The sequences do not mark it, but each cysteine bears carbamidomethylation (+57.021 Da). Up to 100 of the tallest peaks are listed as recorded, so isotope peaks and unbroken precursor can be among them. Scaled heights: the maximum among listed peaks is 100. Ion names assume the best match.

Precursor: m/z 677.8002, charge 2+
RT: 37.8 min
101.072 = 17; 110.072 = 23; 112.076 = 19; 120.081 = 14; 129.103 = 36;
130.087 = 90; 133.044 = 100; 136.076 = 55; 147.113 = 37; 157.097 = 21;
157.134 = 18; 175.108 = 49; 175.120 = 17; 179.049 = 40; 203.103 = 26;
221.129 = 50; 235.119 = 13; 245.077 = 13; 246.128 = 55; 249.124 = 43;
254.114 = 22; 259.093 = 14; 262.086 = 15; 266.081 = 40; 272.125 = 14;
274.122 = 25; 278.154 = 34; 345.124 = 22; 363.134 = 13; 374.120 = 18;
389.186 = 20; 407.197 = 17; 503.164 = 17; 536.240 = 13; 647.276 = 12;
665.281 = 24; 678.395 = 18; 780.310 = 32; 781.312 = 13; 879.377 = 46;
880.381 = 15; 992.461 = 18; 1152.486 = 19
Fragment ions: y1-H2O at 129.103, y1-NH3 at 130.087, imm. C(cam) at 133.044, y1 at 147.113, a2 at 175.108, b2 at 203.103, int(DE) at 245.077, int(CL-CO) at 246.128, int(EE) at 259.093, int(TC) at 262.086, int(CL) at 274.122, y2 at 278.154, b3-H2O at 345.124, b3 at 363.134, int(DEE) at 374.120, y3-H2O at 389.186, y3 at 407.197, int(DEEE) at 503.164, y4 at 536.240, y5-H2O at 647.276, y5 at 665.281, y6 at 780.310, y6 isotope at 781.312, y7 at 879.377, y7 isotope at 880.381, y8 at 992.461, y9 at 1152.486
Sequence: TTCLVDEEEMK
Est. probability: 99%
Runners-up: -
Modified residues: only the fixed ones
Calculated mass: 1353.5792 Da
Intensity explained: 65%
Cleavages seen: 9 of 10
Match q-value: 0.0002
Protein match: Inter-alpha-trypsin inhibitor heavy chain H1 (ITIH1, A0A9L0S1S1)

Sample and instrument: Organism: Equus caballus. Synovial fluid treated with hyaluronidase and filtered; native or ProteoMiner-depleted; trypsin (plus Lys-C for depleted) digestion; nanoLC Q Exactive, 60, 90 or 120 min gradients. The sample: material: synovial fluid; extract: ProteoMiner depleted. Proteolysis: trypsin. For these measurements the instrument was Q Exactive.